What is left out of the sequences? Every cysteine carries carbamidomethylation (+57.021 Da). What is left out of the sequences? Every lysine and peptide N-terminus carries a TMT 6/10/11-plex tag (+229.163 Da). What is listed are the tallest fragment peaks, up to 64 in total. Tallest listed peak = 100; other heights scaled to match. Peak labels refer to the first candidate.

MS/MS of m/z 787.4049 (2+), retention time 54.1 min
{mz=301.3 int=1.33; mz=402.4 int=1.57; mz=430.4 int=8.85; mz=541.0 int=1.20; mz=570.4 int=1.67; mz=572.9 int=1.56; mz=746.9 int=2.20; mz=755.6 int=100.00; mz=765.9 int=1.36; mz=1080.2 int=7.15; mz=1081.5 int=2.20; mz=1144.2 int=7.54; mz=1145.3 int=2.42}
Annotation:
b(1): 301.3
b(2): 430.4
Peptide candidates:
* AEPPQAM[+15.9949]NALMR (30%)
* AEPPQAMNALM[+15.9949]R (25%)
* other (45%)
Neutral mass: 1572.795 Da

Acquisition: Material from Homo sapiens was analysed. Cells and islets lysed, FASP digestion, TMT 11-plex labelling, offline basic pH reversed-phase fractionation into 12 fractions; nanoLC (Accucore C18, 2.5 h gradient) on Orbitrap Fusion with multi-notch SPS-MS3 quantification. The sample: run type: fraction series; material: hiPSC-derived pancreatic endocrine cells and adult pancreatic islets (mixed in TMT pool); extract: basic pH reversed-phase peptide fraction. Proteins were cut into peptides with trypsin. Mass spectrometer: Orbitrap Fusion. Fragmentation method: CID. Expect fragment mass errors of up to 0.5 m/z.